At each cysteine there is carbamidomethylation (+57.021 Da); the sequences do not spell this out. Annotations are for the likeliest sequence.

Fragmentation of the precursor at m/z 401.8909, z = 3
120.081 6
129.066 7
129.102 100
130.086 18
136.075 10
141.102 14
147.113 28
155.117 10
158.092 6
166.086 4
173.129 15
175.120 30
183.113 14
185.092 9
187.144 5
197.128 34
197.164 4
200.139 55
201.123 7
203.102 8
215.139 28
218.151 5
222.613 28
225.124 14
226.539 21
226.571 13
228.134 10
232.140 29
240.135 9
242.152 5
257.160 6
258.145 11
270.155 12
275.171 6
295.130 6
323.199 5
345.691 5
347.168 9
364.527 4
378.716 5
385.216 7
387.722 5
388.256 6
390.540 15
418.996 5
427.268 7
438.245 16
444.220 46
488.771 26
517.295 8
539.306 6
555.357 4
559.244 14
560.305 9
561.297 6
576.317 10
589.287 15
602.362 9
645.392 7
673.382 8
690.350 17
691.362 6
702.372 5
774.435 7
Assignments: y1 +K at 147.11, y2 +Q at 275.17, y3 +I at 388.26, y4 +E at 517.30, y5 +K at 645.39, y5++ at 323.20, y6 +E at 774.44, y6++ at 387.72, y7++ +T at 438.25, y8++ +T at 488.77, b2 +NI at 228.13, y1-H2O at 129.10, y1-NH3 at 130.09, y2-H2O at 257.16, y2-NH3 at 258.15, y6-H2O++ at 378.72, a2 at 200.14
Call: NITTEKEIQK, 0.99
Elemental formula: C51H90N14O19
Explained intensity: 36%
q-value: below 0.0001
Source protein: histidine kinase (Ferpe_0203, H9UA11)
Location: 225-234
Species: Fervidobacterium pennivorans
Residues the ladder does not order: N1-I2

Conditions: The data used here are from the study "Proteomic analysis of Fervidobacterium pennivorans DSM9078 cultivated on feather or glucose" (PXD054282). The sample originates from Fervidobacterium pennivorans DSM 9078. Proteins were proteolysed with trypsin. Tandem mass spectra were obtained on Orbitrap Exploris 480.